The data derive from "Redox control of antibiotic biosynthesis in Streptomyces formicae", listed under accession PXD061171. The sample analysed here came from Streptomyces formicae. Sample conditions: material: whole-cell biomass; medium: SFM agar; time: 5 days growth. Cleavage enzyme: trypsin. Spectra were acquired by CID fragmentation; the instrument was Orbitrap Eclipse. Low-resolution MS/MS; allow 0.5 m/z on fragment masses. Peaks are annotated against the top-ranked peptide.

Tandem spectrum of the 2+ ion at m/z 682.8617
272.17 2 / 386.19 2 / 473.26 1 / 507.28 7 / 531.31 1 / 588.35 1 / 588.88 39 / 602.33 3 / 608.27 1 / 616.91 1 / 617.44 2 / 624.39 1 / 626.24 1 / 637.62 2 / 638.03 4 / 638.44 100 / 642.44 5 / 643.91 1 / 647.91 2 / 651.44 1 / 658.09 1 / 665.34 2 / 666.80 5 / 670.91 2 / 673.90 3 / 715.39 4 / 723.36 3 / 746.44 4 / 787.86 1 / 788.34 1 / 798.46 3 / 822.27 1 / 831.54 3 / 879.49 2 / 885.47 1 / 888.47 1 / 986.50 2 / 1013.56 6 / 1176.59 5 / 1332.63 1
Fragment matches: 1013.56 = b7+, 1176.59 = b8+, 673.90 = p-H2O++, 798.46 = b4+
Top candidate: [+304.2071]-FAQFSGAYVA (confidence 0.90)
Theoretical neutral mass: 1363.7097 Da
Precursor error: -0.6 ppm
Bonds covered: 3 of 9
Organism: Streptomyces formicae
Order taken from the database: F1-F4, S5-A7, V9-A10